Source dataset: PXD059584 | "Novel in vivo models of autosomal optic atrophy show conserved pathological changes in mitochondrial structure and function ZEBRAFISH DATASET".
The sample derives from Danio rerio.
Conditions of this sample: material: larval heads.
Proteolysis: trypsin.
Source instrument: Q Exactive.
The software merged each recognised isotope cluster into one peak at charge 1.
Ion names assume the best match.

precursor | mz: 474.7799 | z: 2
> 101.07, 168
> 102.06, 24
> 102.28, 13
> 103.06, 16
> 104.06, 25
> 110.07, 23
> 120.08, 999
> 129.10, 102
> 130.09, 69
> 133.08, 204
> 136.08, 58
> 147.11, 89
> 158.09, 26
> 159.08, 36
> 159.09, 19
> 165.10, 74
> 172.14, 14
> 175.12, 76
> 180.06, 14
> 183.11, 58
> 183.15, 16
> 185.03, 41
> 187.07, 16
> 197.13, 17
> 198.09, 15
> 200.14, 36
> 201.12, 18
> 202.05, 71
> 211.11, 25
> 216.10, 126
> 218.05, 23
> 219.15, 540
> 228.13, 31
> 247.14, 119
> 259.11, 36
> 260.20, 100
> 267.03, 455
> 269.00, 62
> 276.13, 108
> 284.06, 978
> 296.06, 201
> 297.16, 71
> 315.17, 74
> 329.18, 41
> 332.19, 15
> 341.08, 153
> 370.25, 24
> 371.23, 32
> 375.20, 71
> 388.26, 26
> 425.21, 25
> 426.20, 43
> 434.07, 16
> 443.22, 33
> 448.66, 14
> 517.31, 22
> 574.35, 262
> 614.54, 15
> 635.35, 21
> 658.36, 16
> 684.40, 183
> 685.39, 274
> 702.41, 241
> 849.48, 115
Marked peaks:
* 147.11 = y1
* 260.20 = y2
* 388.26 = y3
* 574.35 = y5
* 702.41 = y6
* 849.48 = y7
* 247.14 = b2
* 375.20 = b3
* 129.10 = y1-H2O
* 130.09 = y1-NH3
* 370.25 = y3-H2O
* 371.23 = y3-NH3
* 684.40 = y6-H2O
* 685.39 = y6-NH3
* 219.15 = a2
* 198.09 = internal-SQ-H2O
* 200.14 = internal-QV-CO
* 216.10 = internal-SQ
* 228.13 = internal-QV
* 276.13 = internal-FQ
* 297.16 = internal-QVS-H2O
* 315.17 = internal-QVS
* 329.18 = internal-SQI
* 443.22 = internal-QVSQ
* 101.07 = imm. Q
* 120.08 = imm. F
Peptide: VFQVSQIK
Certainty: 0.99
Other contenders: -
Theoretical neutral mass: 947.5440 Da
Precursor mass error: +1.3 ppm
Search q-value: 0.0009